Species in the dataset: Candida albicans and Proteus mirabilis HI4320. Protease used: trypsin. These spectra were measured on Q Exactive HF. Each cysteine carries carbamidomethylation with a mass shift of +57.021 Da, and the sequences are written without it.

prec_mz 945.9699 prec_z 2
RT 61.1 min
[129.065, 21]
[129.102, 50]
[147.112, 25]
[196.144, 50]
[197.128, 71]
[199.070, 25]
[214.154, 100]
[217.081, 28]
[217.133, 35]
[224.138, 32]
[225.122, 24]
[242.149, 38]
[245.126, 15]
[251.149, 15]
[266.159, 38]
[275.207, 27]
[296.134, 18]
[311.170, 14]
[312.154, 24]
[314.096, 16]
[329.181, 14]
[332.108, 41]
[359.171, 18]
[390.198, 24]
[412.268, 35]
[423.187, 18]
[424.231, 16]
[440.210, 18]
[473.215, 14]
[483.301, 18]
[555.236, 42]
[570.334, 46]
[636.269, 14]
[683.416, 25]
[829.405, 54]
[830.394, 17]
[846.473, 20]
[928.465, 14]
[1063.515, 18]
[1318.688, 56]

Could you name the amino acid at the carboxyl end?
It is lysine (K).

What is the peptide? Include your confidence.
  QLSEDPFNNYLSAHKK	almost certain, 99%

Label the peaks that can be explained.
147.112 [y(1)] | 275.207 [y(2)] | 412.268 [y(3)] | 483.301 [y(4)] | 570.334 [y(5)] | 683.416 [y(6)] | 846.473 [y(7)] | 1318.688 [y(11)] | 242.149 [b(2)] | 329.181 [b(3)] | 129.102 [y(1)-H2O] | 224.138 [b(2)-H2O] | 225.122 [b(2)-NH3] | 311.170 [b(3)-H2O] | 312.154 [b(3)-NH3] | 440.210 [b(4)-H2O] | 555.236 [b(5)-H2O] | 214.154 [a(2)] | 199.070 [int(SE-H2O)] | 217.081 [int(SE)] | 217.133 [int(PF-CO)] | 245.126 [int(PF)] | 266.159 [int(HK)] | 296.134 [int(SAH)] | 314.096 [int(SED-H2O)] | 332.108 [int(SED)] | 359.171 [int(PFN)] | 424.231 [int(SAHK)] | 473.215 [int(PFNN)]

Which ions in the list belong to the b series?
b2 and b3.